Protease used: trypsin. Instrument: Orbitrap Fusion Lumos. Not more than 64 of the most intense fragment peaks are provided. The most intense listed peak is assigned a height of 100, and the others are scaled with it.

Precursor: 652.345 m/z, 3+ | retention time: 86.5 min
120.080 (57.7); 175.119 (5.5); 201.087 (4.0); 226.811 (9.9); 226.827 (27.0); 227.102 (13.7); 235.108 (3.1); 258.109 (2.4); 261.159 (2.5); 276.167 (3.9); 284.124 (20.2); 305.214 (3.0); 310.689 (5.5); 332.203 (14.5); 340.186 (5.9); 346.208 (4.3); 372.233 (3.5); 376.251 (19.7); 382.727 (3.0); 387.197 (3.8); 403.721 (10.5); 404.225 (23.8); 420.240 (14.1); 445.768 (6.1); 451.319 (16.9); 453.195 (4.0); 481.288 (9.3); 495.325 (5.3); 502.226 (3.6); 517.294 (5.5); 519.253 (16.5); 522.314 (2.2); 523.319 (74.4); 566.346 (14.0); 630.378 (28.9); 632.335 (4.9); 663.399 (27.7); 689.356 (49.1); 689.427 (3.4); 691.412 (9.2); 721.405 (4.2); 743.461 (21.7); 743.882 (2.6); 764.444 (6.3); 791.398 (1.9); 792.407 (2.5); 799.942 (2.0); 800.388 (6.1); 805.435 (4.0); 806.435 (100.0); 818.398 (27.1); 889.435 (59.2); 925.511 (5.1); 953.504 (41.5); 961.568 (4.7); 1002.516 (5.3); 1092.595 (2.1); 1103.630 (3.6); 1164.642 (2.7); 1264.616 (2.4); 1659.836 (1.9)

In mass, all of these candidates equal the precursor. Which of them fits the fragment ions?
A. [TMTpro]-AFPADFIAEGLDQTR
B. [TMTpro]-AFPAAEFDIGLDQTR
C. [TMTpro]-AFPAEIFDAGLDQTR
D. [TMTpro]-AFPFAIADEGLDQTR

Option: A; peptide: [TMTpro]-AFPADFIAEGLDQTR. Matches among the b and y ions: 15 for A, 10 for B, 10 for C and 9 for D.

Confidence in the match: 99%
Ions assigned:
immonium F 120.080
y1 175.119
int AE 201.087
int AEG 258.109
int FI 261.159
y2 276.167
int PAD 284.124
intact tag 305.214
b1 376.251
y3-NH3 387.197
y3 404.225
a2 495.325
y4-NH3 502.226
y4 519.253
b2 523.319
y5 632.335
y6 689.356
b4 691.412
y7-H2O 800.388
b5 806.435
y7 818.398
y8 889.435
a6 925.511
b6 953.504
y9 1002.516
y11 1264.616
Probably mixed in: [TMTpro]-DPIIFAMANPEPEITPDK[TMTpro], 4+, precursor 652.36. Ions: y1 451.319, b2 517.294, y2 566.346, b3 630.378, y3 663.399, b4 743.461, y4 764.444, b6 961.568, y7 1103.630